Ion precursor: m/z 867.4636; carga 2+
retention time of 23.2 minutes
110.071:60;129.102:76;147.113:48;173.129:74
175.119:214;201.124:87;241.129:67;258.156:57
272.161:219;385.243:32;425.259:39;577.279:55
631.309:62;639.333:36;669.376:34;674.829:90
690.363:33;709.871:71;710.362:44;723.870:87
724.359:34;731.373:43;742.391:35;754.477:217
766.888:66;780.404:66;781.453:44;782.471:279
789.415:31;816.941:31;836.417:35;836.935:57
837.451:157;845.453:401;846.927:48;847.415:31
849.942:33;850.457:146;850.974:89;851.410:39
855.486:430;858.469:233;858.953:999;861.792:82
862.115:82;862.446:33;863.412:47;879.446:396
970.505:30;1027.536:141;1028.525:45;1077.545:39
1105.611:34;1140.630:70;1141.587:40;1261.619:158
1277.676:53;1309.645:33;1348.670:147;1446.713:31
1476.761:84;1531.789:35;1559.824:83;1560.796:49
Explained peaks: 175.119 is y1 +R | 425.259 is y3 +HI | 742.391 is y6 +ITC | 855.486 is y7 +I | 970.505 is y8 +D | 1027.536 is y9 +G | 1140.630 is y10 +I | 1277.676 is y11 +H | 639.333 is y11²⁺ | 1476.761 is y13 +QA | 816.941 is y14²⁺ +R | 258.156 is b2 +TR | 879.446 is b8 | 1105.611 is b10 +II | 1309.645 is b12 +TC | 1446.713 is b13 +H | 723.870 is b13²⁺ | 1559.824 is b14 +I | 780.404 is b14²⁺ | 241.129 is b2-NH3 | 577.279 is b5-NH3 | 690.363 is b6-NH3 | 858.469 is precursor-H2O²⁺ | 858.953 is precursor-NH3²⁺ | 110.071 is immonium H
Best candidate: TRQAHIGDIITCHIR 0.99
Theoretical neutral mass: 1732.9155 Da | Mass error: -1.6 ppm | Share of listed intensity explained: 50% | Cleavages seen: 12 of 14 | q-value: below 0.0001 | Protein: Large ribosomal subunit protein uL14 (rplN, B2UMS9) | Protein's organism: Akkermansia muciniphila

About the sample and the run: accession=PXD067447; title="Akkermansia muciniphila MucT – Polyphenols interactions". The analysed material came from Akkermansia muciniphila ATCC BAA-835. Recorded for this sample: strain: MucT (ATCC BAA-835); material: cells; medium: basal medium; treatment: vehicle control; time: 21 h. Peptides were generated by digestion with trypsin. Spectra were recorded on Orbitrap Exploris 480 using HCD fragmentation.